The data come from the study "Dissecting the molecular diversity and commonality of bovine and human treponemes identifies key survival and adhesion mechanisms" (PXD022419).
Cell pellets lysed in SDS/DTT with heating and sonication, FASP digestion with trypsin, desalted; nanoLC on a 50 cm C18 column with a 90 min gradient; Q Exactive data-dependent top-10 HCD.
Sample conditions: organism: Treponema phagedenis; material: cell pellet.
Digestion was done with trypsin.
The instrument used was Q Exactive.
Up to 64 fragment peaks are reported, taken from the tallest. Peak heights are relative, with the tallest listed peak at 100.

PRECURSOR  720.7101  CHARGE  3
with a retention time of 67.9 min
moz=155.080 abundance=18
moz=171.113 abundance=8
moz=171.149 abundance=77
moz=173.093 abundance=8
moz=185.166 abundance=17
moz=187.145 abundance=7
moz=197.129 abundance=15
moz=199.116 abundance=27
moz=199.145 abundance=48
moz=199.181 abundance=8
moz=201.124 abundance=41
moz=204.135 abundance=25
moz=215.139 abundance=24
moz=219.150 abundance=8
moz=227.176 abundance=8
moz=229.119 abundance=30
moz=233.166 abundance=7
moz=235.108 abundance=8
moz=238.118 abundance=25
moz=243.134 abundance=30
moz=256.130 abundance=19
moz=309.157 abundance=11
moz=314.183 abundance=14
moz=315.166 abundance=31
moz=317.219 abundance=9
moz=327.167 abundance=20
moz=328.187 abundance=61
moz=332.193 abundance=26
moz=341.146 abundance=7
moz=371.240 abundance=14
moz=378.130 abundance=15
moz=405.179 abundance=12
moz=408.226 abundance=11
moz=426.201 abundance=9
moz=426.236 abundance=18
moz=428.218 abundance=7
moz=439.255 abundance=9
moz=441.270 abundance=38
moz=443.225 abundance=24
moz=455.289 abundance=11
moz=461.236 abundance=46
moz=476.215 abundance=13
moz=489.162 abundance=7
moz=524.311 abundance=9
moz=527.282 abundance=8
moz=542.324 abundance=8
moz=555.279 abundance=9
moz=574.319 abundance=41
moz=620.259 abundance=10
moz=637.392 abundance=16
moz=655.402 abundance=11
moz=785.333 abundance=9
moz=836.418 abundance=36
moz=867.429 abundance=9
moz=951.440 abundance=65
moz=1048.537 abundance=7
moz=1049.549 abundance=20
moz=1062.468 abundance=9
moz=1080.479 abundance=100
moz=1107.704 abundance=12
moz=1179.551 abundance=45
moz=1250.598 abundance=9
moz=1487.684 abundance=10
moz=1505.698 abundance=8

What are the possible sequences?
- VVEIITPGTAVEDDFLEQGK	99%

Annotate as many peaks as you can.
[(155.080, "internal PG"), (171.113, "internal AV"), (171.149, "a2"), (173.093, "internal TA"), (187.145, "internal IT-CO"), (197.129, "internal IT-H2O"), (199.145, "b2"), (199.181, "internal II-CO"), (201.124, "internal VE-CO"), (204.135, "y2"), (215.139, "internal IT"), (227.176, "internal II"), (229.119, "internal VE"), (238.118, "internal TPG-H2O"), (243.134, "internal EI"), (256.130, "internal TPG"), (314.183, "y3-H2O"), (315.166, "y3-NH3"), (327.167, "internal PGTA"), (328.187, "b3"), (332.193, "y3"), (378.130, "internal DDF"), (426.236, "internal PGTAV"), (441.270, "b4"), (443.225, "y4-H2O"), (455.289, "internal VEII"), (461.236, "y4"), (555.279, "internal PGTAVE"), (574.319, "y5"), (637.392, "b6-H2O"), (655.402, "b6"), (836.418, "y7"), (951.440, "y8"), (1062.468, "y9-H2O"), (1080.479, "y9"), (1179.551, "y10"), (1250.598, "y11"), (1487.684, "y14-H2O"), (1505.698, "y14")]

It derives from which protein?
DNA mismatch repair protein MutS (mutS, A0A0B7GVD8, Treponema phagedenis), residues 99 to 118.

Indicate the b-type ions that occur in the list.
b2, b3, b4 and b6.

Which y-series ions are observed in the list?
y2, y3, y4, y5, y7, y8, y9, y10, y11 and y14.

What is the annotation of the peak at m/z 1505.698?
The identity of the m/z 1505.698 peak is y14: the last 14 residues (PGTAVEDDFLEQGK), charge 1+.